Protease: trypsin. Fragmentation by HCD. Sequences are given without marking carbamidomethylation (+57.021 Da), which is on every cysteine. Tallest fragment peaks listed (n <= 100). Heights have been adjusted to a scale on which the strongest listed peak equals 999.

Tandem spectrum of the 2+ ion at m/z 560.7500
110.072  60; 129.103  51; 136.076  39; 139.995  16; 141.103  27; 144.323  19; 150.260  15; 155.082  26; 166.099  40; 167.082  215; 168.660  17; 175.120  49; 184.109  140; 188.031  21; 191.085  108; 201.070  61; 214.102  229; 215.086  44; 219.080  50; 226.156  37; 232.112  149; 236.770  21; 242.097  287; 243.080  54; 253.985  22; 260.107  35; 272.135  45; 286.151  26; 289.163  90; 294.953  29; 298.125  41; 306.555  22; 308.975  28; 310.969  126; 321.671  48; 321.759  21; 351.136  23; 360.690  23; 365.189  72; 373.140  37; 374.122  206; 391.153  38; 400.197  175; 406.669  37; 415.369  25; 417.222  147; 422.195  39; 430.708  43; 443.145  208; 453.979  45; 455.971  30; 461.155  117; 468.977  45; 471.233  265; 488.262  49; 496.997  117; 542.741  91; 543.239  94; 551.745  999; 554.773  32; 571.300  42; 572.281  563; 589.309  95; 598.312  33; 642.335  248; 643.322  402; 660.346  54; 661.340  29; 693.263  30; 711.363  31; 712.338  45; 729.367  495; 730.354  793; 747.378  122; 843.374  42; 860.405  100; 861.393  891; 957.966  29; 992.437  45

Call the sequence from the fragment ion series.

The precursor at m/z 560.7500, charge 2+, has a neutral mass of 1119.485 Da.

Series: y; read from: C-terminus; start: water plus a proton (19.018):
y1 175.120: +156.102 = R
y2 289.163: +114.043 = N
y3 417.222: +128.059 = Q
y4 488.262: +71.040 = A
y5 589.309: +101.047 = T
y6 660.346: +71.037 = A
y7 747.378: +87.032 = S
From the last y ion to the whole peptide (MH+): 373.11 = unidentified residues

The b ladder begins at 1.007 (a proton) and is read from the N-terminus:
b? 243.080: +242.073 = unidentified residues
b? 374.122: +131.042 = M
b? 461.155: +87.033 = S

Putting the steps together: <242.073>MSATAQNR. This is not a full sequence.

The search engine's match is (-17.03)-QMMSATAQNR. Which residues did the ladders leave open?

(-17.03)-QM weighs 242.073, for the gap of 242.073.
Its calculated mass is 1119.480 Da, and the precursor gives 1119.485.

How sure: 99%
Labelled peaks: [(175.120, "y1"), (191.085, "internal-MS-CO"), (201.070, "internal-MS-H2O"), (215.086, "a2"), (219.080, "internal-MS"), (243.080, "b2"), (272.135, "y2-NH3"), (286.151, "y5-H2O²⁺"), (289.163, "y2"), (321.671, "y6-H2O²⁺"), (365.189, "y7-H2O²⁺"), (374.122, "b3"), (400.197, "y3-NH3"), (417.222, "y3"), (430.708, "y8-H2O²⁺"), (443.145, "b4-H2O"), (461.155, "b4"), (471.233, "y4-NH3"), (488.262, "y4"), (551.745, "parent-H2O²⁺"), (571.300, "y5-H2O"), (572.281, "y5-NH3"), (589.309, "y5"), (642.335, "y6-H2O"), (643.322, "y6-NH3"), (660.346, "y6"), (729.367, "y7-H2O"), (730.354, "y7-NH3"), (747.378, "y7"), (860.405, "y8-H2O"), (861.393, "y8-NH3"), (992.437, "y9-NH3")]